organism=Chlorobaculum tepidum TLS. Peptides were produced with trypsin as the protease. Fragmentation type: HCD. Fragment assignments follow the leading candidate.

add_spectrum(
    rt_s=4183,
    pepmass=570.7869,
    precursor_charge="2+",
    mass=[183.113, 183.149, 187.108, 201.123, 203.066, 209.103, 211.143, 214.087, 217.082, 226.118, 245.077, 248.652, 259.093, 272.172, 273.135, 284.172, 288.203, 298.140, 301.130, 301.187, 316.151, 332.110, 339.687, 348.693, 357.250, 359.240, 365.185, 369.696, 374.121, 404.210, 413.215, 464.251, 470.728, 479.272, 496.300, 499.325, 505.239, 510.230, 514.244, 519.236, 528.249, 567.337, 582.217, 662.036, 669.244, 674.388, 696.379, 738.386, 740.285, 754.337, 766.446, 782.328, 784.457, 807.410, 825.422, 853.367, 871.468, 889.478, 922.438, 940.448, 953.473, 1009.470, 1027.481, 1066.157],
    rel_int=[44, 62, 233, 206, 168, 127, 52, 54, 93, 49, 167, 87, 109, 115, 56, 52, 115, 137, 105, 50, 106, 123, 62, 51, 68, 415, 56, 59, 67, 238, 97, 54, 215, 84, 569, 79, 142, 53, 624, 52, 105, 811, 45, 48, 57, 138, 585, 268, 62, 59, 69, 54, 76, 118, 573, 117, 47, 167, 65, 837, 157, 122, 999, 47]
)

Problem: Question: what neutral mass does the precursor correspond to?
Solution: 1139.559 Da, calculated as (m/z − 1.00728) × 2.

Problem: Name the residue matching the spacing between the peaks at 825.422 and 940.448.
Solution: The gap amounts to 115.026; the matching residue is aspartate (D) at residue mass 115.027.

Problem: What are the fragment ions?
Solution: 288.20: y2 | 359.24: y3 | 496.30: y4 | 567.34: y5 | 284.17: y5²⁺ | 696.38: y6 | 348.69: y6²⁺ | 825.42: y7 | 413.22: y7²⁺ | 940.45: y8 | 470.73: y8²⁺ | 1027.48: y9 | 514.24: y9²⁺ | 201.12: b2 | 316.15: b3 | 782.33: b7 | 853.37: b8 | 479.27: y4-NH3 | 339.69: y6-H2O²⁺ | 807.41: y7-H2O | 404.21: y7-H2O²⁺ | 922.44: y8-H2O | 1009.47: y9-H2O | 505.24: y9-H2O²⁺ | 183.11: b2-H2O | 298.14: b3-H2O | 754.34: a7 | 203.07: internal SD | 209.10: internal AH | 217.08: internal DE-CO | 245.08: internal DE | 259.09: internal EE | 332.11: internal SDE | 374.12: internal DEE

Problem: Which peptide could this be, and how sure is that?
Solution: LSDEEAHAIR - very high

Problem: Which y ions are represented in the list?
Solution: y2, y3, y4, y5, y6, y7, y8 and y9.

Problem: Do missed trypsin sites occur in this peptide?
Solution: There are none.

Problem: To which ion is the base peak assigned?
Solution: The annotation at m/z 1027.481 is y9, which stands for the last 9 residues (SDEEAHAIR), charge 1+.

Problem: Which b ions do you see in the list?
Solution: b2, b3, b7 and b8.